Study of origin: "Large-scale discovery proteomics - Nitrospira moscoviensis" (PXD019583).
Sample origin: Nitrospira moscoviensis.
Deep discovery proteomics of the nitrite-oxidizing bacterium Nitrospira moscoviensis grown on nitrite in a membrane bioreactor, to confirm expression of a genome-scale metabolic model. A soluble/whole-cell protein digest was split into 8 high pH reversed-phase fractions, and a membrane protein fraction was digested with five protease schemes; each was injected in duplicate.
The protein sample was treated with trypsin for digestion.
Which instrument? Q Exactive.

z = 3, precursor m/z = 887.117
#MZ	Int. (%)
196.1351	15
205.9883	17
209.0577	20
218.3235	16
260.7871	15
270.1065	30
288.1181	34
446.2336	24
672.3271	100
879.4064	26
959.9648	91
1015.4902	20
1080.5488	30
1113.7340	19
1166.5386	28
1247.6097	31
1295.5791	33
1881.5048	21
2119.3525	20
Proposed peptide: GETIVLQPYPAVVPDRHDPEAEAR
Probability correct: 60%
Precursor neutral mass: 2658.329 Da
Peak annotations: 446.2336 is y4, 672.3271 is y6 +PE, 959.9648 is y17++, 1080.5488 is y19++ +LQ, 288.1181 is b3 +GET, 1015.4902 is y18-NH3++, 270.1065 is b3-H2O